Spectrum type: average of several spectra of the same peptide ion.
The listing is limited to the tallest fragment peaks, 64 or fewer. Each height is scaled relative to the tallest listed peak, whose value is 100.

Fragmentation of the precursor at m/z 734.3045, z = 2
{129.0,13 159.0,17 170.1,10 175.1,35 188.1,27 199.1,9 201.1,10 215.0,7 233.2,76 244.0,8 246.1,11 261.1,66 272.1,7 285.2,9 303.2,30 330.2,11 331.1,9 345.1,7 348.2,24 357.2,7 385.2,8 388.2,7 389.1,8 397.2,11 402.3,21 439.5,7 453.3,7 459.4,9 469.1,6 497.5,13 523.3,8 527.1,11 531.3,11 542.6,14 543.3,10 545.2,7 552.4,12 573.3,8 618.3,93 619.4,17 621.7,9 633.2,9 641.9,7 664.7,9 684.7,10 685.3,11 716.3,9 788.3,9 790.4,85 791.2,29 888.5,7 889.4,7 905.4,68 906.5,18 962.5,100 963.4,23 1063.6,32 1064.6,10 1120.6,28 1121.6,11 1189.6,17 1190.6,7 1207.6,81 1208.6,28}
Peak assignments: y1 = 175.1 | y2 = 303.2 | y3 = 402.3 | y4 = 531.3 | y5 = 618.3 | y7 = 790.4 | y8 = 905.4 | y8²⁺ = 453.3 | y9 = 962.5 | y10 = 1063.6 | y11 = 1120.6 | y12 = 1207.6 | b2 = 261.1 | b3 = 348.2 | y2-H2O = 285.2 | y3-NH3 = 385.2 | y6-NH3 = 716.3 | y8-NH3 = 888.5 | y10-H2O²⁺ = 523.3 | b2-NH3 = 244.0 | b3-H2O = 330.2 | b4-NH3 = 388.2 | b6-H2O = 545.2 | a2 = 233.2 | y5 isotope = 619.4 | y7 isotope = 791.2 | y8 isotope = 906.5 | y9 isotope = 963.4 | y10 isotope = 1064.6 | y11 isotope = 1121.6 | y12 isotope = 1208.6
Best hit: MESGTGN[Deamidated]GDSEVQR
Reliability: 0.99
Elemental formula: C55H90N18O27S
Intensity explained: 74%
Stretches of unproven order: M1-E2, G8-D9

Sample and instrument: Sample organism: Zea mays. Spectra were acquired by HCD fragmentation. MS2 resolution: low (0.5 m/z tolerance).